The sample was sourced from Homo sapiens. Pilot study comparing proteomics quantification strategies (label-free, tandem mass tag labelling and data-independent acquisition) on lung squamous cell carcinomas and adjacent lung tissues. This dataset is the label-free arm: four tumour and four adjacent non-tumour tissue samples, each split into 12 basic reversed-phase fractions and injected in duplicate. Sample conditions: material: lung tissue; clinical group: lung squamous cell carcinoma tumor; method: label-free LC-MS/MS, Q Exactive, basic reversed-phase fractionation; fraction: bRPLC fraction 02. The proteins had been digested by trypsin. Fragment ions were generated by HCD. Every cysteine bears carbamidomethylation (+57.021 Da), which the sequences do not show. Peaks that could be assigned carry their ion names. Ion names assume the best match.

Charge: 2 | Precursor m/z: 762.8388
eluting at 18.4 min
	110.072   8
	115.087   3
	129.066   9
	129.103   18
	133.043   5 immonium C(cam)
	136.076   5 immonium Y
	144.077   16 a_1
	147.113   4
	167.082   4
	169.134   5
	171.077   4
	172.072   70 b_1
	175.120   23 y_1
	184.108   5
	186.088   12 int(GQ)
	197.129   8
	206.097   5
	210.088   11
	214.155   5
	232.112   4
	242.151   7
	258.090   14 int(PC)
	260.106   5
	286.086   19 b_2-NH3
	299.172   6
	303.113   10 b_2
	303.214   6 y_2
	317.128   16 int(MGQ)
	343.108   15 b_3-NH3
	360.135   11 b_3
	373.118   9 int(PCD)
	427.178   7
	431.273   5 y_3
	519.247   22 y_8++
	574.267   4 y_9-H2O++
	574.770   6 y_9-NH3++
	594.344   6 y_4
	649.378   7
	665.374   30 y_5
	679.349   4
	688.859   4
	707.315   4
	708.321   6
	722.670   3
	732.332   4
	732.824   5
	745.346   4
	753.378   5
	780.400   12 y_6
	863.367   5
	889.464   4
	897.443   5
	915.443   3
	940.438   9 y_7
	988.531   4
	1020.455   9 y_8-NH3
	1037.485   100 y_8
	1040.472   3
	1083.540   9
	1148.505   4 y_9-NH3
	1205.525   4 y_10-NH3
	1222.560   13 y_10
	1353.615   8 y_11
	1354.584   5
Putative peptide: (carb)-QMGQPCDAYQKR (near certain)
Molecular formula: C61H97N21O21S2
Theoretical neutral mass: 1523.6609 Da
Precursor mass error: +1.4 ppm
Bond coverage: 11 of 11
From protein: Desmoplakin (DSP, P15924)
Residues: 130-141
Protein's organism: Homo sapiens
Precursor neutral mass: 1523.663 Da